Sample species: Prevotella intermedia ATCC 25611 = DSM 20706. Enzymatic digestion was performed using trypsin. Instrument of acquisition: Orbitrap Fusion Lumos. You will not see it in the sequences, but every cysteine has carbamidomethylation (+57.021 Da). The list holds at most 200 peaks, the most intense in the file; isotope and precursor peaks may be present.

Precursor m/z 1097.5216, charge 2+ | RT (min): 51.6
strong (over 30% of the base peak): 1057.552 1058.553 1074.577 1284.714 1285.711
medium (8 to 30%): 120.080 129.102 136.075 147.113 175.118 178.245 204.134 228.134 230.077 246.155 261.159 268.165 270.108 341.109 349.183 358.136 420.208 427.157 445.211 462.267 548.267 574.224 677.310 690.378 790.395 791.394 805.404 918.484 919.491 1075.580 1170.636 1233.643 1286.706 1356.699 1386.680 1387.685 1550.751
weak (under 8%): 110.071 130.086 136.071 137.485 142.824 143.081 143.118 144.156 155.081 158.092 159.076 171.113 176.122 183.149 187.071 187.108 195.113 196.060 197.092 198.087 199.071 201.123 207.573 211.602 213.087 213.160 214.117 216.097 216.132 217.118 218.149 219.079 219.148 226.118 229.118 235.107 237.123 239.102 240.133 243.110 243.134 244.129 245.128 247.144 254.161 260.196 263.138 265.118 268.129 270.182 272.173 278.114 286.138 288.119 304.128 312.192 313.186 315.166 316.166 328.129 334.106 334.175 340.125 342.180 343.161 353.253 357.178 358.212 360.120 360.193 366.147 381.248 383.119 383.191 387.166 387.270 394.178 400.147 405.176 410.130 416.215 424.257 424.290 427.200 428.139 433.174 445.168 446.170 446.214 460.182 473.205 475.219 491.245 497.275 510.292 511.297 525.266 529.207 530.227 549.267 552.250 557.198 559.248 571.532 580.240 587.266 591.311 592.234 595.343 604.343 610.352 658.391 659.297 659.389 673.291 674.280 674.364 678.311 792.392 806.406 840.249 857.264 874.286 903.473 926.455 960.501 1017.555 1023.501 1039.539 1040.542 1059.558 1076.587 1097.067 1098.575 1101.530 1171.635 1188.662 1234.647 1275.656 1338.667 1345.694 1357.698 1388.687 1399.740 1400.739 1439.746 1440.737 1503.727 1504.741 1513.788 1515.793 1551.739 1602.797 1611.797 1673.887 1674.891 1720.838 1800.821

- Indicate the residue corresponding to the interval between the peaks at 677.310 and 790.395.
  The match is leucine or isoleucine (L/I): gap 113.085, residue mass 113.084.

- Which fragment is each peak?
  y11+ 1057.55 | y11+ iso1 1058.55 | y7+ 677.31 | y6+ 548.27 | y8+ 790.40 | y1-H2O+ 129.10 | b2+ 230.08 | y12+ 1170.64 | b4-H2O+ 427.16 | imm. F 120.08 | y4+ 420.21 | int ASE-H2O 270.11 | b5-H2O+ 574.22 | y2+ 204.13 | y1+ 147.11 | int IPG 268.17 | y8+ iso1 791.39 | b3+ 358.14 | b3-NH3+ 341.11 | y14+ 1356.70 | y11-H2O+ 1039.54 | int VM(ox)AD 433.17 | b4+ 445.17 | int PGIIE 510.29 | y15+ 1503.73 | y10+ 960.50 | y11+ iso2 1059.56 | int M(ox)AD 334.11 | b6-H2O+ 673.29 | y12+ iso1 1171.64 | y15-CH4SO+ iso1 1440.74 | y11-H2O+ iso1 1040.54 | int GAS 216.10 | y6+ iso1 549.27 | int GAS-H2O 198.09 | y9+ 903.47 | int IPGI 381.25 | int FVM(ox) 394.18 | y1-NH3+ 130.09 | b3-H2O+ 340.13 | y7+ iso1 678.31 | y15-CH4SO+ 1439.75 | y5+ 491.25 | int ASE 288.12 | y14+ iso1 1357.70 | y7-H2O+ 659.30 | y16+ 1602.80 | int SFV-H2O 316.17 | y15+ iso1 1504.74 | y8+ iso2 792.39 | int SFV 334.18 | b4+ iso1 446.17 | b4-NH3+ 428.14 | b5+ 592.23 | int PGIIE iso1 511.30 | int DIPG 383.19 | b6-NH3+ 674.28 | y3-H2O+ 315.17 | y2-NH3+ 187.11

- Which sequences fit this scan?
  DNQSFVM(ox)ADIPGIIEGASEGK
Chance of being right: 0.99

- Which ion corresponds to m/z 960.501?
  It is y10+ at m/z 960.501: the last 10 residues (GIIEGASEGK), charge 1+.

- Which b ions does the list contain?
  b2, b3, b4 and b5.

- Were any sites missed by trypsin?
  Zero missed sites.